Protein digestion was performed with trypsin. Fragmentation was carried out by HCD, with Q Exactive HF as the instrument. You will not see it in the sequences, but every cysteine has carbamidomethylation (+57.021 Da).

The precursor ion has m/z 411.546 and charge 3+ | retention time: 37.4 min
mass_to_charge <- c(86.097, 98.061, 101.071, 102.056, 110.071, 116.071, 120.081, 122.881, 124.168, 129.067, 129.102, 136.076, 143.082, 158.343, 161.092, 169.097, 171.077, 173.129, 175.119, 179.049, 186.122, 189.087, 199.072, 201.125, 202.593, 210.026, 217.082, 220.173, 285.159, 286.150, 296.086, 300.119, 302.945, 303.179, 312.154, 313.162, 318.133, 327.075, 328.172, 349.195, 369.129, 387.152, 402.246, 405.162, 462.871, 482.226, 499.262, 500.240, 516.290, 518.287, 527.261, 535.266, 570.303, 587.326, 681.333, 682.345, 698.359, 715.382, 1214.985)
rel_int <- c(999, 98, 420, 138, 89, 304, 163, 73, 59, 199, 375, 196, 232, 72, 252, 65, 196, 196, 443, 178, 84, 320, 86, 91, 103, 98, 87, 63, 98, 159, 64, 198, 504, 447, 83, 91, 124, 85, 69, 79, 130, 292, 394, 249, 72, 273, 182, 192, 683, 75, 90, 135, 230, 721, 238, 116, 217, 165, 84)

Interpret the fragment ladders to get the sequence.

With a charge of 3+, the precursor at m/z 411.546 amounts to 1231.616 Da as a neutral molecule.

From a start of water plus a proton (19.018), the y ions read from the C-terminal end:
y1 175.119: +156.101 = R
y2 303.179: +128.060 = Q
y3 402.246: +99.067 = V
y4 516.290: +114.044 = N
y5 587.326: +71.036 = A
y6 715.382: +128.056 = Q
The gap from the last y ion to the whole peptide (MH+) is 517.24, which corresponds to residues left unassigned

b series, N-terminal residue first, counted from a proton (1.007):
b2 189.087: +188.080 = a gap (could be G + M, or S + T, in either order)
b3 318.133: +129.046 = E
b4 405.162: +87.029 = S

From b 405.162, y 715.382 and the neutral mass: 113.09 = L/I

That gives {188.080}ESLQANVQR; these steps do not settle the rest. L is written for L/I.

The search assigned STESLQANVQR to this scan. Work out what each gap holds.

- ST: calculated 188.080, observed 188.080
The whole peptide comes to 1231.616 Da, against 1231.616 measured.

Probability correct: 0.99
Fragment matches: 86.097 = L/I immonium | 101.071 = Q immonium | 102.056 = E immonium | 161.092 = a2 | 171.077 = b2-H2O | 173.129 = internal SL-CO | 175.119 = y1 | 189.087 = b2 | 199.072 = internal ES-H2O | 201.125 = internal SL | 217.082 = internal ES | 285.159 = internal ANV | 286.150 = y2-NH3 | 300.119 = b3-H2O | 303.179 = y2 | 318.133 = b3 | 387.152 = b4-H2O | 402.246 = y3 | 405.162 = b4 | 499.262 = y4-NH3 | 500.240 = b5-H2O | 516.290 = y4 | 570.303 = y5-NH3 | 587.326 = y5 | 698.359 = y6-NH3 | 715.382 = y6